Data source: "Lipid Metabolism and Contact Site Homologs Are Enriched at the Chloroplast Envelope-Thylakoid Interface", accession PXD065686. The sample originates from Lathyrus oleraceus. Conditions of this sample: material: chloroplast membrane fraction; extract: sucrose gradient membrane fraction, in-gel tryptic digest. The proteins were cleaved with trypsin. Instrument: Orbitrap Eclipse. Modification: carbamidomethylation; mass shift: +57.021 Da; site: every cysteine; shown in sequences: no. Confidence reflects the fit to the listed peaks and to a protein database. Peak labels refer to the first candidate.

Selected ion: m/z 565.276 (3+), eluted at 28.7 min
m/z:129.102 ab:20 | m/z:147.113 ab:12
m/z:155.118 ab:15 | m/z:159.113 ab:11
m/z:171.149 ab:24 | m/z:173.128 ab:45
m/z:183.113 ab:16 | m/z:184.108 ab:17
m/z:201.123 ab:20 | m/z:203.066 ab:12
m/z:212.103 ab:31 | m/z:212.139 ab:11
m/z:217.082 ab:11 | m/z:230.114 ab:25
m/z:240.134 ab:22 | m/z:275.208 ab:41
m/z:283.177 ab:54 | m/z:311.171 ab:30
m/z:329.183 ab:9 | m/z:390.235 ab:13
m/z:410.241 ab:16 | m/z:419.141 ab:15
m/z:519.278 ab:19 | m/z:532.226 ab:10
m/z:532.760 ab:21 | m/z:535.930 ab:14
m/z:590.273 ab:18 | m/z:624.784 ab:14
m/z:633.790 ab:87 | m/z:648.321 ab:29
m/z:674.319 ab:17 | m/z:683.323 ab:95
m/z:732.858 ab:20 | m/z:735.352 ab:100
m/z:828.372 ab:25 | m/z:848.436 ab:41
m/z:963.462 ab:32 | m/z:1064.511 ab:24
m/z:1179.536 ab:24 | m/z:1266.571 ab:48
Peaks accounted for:
ion	m/z
y1-18	129.102
y1	147.113
internal-TV-28	173.128
internal-TV-18	183.113
internal-TV	201.123
internal-SD	203.066
b3-18	212.103
internal-DT	217.082
b3	230.114
y2	275.208
b4-18	311.171
b4	329.183
y3	390.235
b5-18	410.241
internal-SDTD	419.141
y4	519.278
y9^2	532.760
y10^2	590.273
y11-18^2	624.784
y11^2	633.790
y5	648.321
y12-18^2	674.319
y12^2	683.323
y13^2	732.858
y6	735.352
b9-18	828.372
y7	848.436
y8	963.462
y9	1064.511
y10	1179.536
y11	1266.571
Matches: {"AGTVVSDTDLSEEDKK": "confident, 99%"}
Modified residues: none; Formula: C69H116N18O31; Matched intensity: 84%; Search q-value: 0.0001